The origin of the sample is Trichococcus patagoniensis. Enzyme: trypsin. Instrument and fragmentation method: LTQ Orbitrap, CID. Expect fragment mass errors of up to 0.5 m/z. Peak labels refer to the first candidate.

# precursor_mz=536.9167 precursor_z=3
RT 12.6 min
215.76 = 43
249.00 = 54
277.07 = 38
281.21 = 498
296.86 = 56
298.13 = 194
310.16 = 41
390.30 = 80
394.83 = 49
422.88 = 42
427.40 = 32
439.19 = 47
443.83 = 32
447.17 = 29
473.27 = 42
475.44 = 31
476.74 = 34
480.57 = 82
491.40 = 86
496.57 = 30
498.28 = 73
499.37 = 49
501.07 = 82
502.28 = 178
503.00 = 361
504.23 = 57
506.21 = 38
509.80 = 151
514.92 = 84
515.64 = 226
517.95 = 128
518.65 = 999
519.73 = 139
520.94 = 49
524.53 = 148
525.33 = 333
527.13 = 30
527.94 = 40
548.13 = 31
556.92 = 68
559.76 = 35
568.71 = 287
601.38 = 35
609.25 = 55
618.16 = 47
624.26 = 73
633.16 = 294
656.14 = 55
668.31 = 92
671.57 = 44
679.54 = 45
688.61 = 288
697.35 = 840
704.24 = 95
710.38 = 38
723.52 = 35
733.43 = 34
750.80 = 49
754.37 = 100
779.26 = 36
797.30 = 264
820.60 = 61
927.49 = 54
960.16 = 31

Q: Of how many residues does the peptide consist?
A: Residues: 14.

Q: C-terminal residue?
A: Lysine, i.e. K.

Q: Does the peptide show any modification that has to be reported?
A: Yes, namely oxidation on M6 and oxidation on M9.

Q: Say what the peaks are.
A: 473.27 -> b4, 517.95 -> b9-H2O²⁺, 568.71 -> y10²⁺, 633.16 -> y11²⁺, 688.61 -> b12²⁺ or y12-H2O²⁺, 697.35 -> y12²⁺, 704.24 -> y6, 754.37 -> y13²⁺

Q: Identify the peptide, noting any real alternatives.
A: TNQEAM[Oxidation]LTM[Oxidation]SHVSK - high, 99%

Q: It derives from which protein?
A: Putative ABC transport system ATP-binding protein (C8U37_108101, A0A2T5IL53), residues 2 to 15.

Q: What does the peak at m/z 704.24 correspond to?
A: The annotation at m/z 704.24 is y6, which stands for the last 6 residues (MSHVSK), charge 1+.

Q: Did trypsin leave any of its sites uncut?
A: No, none.